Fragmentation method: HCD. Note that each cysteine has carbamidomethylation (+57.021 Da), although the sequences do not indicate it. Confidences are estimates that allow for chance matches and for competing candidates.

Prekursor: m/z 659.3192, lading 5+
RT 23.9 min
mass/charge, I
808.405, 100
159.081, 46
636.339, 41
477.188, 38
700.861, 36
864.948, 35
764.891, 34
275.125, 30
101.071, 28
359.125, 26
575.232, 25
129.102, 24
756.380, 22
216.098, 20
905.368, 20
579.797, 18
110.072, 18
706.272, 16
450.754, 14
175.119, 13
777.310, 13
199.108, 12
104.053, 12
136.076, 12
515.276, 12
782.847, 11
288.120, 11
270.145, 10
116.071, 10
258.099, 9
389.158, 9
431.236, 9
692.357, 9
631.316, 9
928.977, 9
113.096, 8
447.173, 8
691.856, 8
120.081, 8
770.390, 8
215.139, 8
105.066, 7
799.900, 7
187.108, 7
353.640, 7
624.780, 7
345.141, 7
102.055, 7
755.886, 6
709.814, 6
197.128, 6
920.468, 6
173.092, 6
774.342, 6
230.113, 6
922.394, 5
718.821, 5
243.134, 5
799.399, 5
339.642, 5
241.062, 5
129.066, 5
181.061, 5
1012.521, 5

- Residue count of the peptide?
  28 residues.

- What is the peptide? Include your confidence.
  HHGDQMAQKSQSTQISQELEELRAEQQR (99%)

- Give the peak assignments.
  101.07 [immonium Q]; 102.06 [immonium E]; 104.05 [immonium M]; 110.07 [immonium H]; 175.12 [y1]; 215.14 [internal EL-CO]; 216.10 [internal SQ]; 230.11 [internal TQ]; 243.13 [internal EL]; 275.13 [b2]; 288.12 [b5 2+]; 345.14 [internal SQE]; 353.64 [b6 2+]; 389.16 [b7 2+]; 431.24 [y3]; 447.17 [b4]; 450.75 [y7 2+]; 515.28 [y8 2+]; 575.23 [b5]; 579.80 [y9 2+]; 624.78 [b11 2+]; 631.32 [y5]; 636.34 [y10 2+]; 691.86 [y11-H2O 2+]; 692.36 [y11-H2O 2+ isotope]; 700.86 [y11 2+]; 706.27 [b6]; 709.81 [b13-H2O 2+]; 718.82 [b13 2+]; 755.89 [y12-H2O 2+]; 756.38 [y12-NH3 2+]; 764.89 [y12 2+]; 770.39 [y6-NH3]; 774.34 [b14-NH3 2+]; 777.31 [b7]; 782.85 [b14 2+]; 799.40 [y13-H2O 2+]; 799.90 [y13-NH3 2+]; 808.41 [y13 2+]; 864.95 [y14 2+]; 905.37 [b8]; 920.47 [y15-NH3 2+]; 928.98 [y15 2+]; 1012.52 [y8-NH3]

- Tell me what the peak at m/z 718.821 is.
  The signal at m/z 718.821 corresponds to b13 2+, namely the first 13 residues (HHGDQMAQKSQST), charge 2+.

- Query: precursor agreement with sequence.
  The calculated m/z equals 659.3203; accordingly, the error equals -1.7 ppm.

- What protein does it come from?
  Low affinity immunoglobulin epsilon Fc receptor (FCER2, P06734), residues 74 to 101.